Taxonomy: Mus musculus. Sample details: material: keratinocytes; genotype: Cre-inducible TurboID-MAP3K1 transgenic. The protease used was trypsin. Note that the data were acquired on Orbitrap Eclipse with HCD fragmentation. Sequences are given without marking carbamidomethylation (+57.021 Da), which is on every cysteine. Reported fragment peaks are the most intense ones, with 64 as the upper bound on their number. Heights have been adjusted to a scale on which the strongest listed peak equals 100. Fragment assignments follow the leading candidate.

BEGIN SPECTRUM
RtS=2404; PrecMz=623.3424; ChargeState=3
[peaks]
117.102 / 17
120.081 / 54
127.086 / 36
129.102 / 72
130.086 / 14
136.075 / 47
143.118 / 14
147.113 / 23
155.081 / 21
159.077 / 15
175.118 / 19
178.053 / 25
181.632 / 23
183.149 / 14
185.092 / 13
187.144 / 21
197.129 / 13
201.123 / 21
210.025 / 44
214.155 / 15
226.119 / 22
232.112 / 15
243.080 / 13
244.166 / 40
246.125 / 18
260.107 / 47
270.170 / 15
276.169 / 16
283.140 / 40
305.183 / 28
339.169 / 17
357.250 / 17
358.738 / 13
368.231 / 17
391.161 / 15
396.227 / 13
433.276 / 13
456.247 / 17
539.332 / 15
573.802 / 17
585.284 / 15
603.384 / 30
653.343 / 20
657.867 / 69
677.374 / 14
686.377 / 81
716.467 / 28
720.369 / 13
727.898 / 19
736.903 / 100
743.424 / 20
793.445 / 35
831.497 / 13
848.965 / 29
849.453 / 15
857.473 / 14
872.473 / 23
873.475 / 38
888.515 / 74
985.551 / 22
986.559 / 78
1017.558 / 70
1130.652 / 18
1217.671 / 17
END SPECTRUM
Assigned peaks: 147.11 y1 | 305.18 y3 | 433.28 y4 | 603.38 y6 | 716.47 y7 | 358.74 y7²⁺ | 831.50 y8 | 888.52 y9 | 1017.56 y10 | 1130.65 y11 | 1217.67 y12 | 657.87 y13²⁺ | 686.38 y14²⁺ | 736.90 y15²⁺ | 793.45 y16²⁺ | 857.47 y17²⁺ | 155.08 b2 | 283.14 b3 | 396.23 b4 | 129.10 y1-H2O | 130.09 y1-NH3 | 677.37 y14-H2O²⁺ | 727.90 y15-H2O²⁺ | 848.97 y17-NH3²⁺ | 720.37 b8-H2O | 127.09 a2 | 368.23 a4 | 159.08 internal TG | 185.09 internal PS | 201.12 internal SL | 226.12 internal PQ
Best hit: GPQITGPSLEGDLGLKGTK, 0.99
Formula: C81H138N22O28 | Bond coverage: 15 of 18 | Source protein: AHNAK nucleoprotein (Ahnak, E9Q616) | Residues: 378-396 | Protein's organism: Mus musculus | Precursor neutral mass: 1867.005 Da